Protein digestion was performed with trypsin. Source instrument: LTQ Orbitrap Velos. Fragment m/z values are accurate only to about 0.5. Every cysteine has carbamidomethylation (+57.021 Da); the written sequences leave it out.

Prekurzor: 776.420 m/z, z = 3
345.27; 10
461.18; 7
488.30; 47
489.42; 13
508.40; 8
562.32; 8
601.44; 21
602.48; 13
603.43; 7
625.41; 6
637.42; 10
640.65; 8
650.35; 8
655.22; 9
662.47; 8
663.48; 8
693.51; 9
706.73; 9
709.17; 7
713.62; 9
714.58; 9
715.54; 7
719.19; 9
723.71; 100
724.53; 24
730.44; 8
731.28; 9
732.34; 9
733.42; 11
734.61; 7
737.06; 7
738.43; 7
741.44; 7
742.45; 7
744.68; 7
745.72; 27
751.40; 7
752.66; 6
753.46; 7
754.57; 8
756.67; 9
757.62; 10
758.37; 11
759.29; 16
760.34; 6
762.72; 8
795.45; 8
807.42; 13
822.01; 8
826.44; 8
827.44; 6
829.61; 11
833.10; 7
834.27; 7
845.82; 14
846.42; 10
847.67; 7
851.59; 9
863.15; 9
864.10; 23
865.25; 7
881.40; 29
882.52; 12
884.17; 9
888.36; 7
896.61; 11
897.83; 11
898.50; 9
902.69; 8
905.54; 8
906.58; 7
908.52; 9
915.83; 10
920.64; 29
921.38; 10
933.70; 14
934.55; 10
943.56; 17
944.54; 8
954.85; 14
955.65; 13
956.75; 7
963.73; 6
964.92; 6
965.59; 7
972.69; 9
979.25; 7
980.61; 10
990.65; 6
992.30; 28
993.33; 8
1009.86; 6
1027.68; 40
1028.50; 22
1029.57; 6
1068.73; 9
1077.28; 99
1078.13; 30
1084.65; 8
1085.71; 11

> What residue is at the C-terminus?
Arginine, symbol R.

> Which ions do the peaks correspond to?
mz,ion
345.27,y3 +AVR
488.30,y4 +E[+14.0157]
601.44,y5 +I
714.58,y6 +L
829.61,y7 +D
943.56,y8 +N
650.35,y11^2 +QDL
723.71,y12^2 +F
655.22,b7
881.40,b9 +LI
807.42,b15^2
864.10,b16^2 +L
920.64,b17^2 +I
992.30,b18^2 +E[+14.0157]
1027.68,b19^2 +A
1077.28,b20^2 +V
637.42,b7-18
751.40,b8-17
489.42,y4 iso1
882.52,b9 iso1
944.54,y8 iso1

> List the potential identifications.
QIIGADGLIFQDLNDLIE[+14.0157]AVR [probable]

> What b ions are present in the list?
b7, b9, b15, b16, b17, b18, b19 and b20.

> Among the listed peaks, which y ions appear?
y3, y4, y5, y6, y7, y8, y11 and y12.

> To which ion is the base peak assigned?
The m/z 723.71 peak is y12^2, meaning the last 12 residues (FQDLNDLIEAVR), charge 2+.